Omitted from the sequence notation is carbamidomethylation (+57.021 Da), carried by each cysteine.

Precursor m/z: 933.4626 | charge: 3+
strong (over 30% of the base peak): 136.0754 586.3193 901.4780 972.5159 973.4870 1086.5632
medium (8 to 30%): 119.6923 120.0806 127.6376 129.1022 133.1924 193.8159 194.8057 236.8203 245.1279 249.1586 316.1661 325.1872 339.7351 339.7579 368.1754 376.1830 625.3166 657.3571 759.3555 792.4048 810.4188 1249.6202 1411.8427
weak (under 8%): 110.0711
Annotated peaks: 110.0711 [imm H], 120.0806 [imm F], 129.1022 [y1-H2O+], 136.0754 [imm Y], 245.1279 [internal PF], 316.1661 [internal APF], 325.1872 [internal PLN], 368.1754 [b3+], 376.1830 [y3+], 586.3193 [y5+], 625.3166 [b10++], 657.3571 [y6+], 792.4048 [b7-H2O+], 810.4188 [b7+], 901.4780 [y8+], 972.5159 [y9+], 973.4870 [b8+], 1086.5632 [b9+], 1249.6202 [b10+]
Ranking:
1. MVHILSEYLYLEDGYAPFAPLNDK, probability 0.90
Error: -0.5 ppm
Share of listed intensity explained: 82%
Backbone bonds with an ion: 10 of 23
Observed mass: 2797.366 Da
Residues whose order the peaks leave open: M1-H3, I4-E7, L11-Y15, P17-F18, P20-L21, N22-K24

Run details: Species of origin: Prevotella intermedia ATCC 25611 = DSM 20706. Experimental condition: strain: ATCC 25611. Protease for the digest: trypsin. Acquired on Orbitrap Fusion Lumos.